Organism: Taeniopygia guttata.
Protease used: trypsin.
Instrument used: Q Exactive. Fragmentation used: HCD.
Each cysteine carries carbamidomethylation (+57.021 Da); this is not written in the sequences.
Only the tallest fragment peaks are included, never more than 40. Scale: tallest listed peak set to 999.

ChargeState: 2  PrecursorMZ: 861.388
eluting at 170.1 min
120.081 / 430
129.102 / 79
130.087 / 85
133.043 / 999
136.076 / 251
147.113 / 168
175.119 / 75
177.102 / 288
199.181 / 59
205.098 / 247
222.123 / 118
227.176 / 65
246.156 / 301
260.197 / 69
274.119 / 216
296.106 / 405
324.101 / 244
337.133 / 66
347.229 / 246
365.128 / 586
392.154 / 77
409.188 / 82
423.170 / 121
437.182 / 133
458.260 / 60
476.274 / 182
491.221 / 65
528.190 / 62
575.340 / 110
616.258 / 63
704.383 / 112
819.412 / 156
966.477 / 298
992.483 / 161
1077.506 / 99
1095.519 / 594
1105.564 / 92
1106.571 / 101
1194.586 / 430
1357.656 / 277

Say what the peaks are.
y1 +K 147.113, y2 +L 260.197, y3 +S 347.229, y4 +E 476.274, y5 +V 575.340, y6 +E 704.383, y7 +D 819.412, y8 +F 966.477, y9 +E 1095.519, y10 +V 1194.586, y11 +Y 1357.656, b2 +GF 205.098, b3 +C 365.128, b4 +Y 528.190, y1-18 129.102, y1-17 130.087, y4-18 458.260, y9-18 1077.506, a2 177.102, a3 337.133, internal CY-28 296.106, internal CY 324.101, internal CYV 423.170, immonium F 120.081, immonium C(cam) 133.043, immonium Y 136.076

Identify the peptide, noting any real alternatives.
GFCYVEFDEVESLK, high, 99%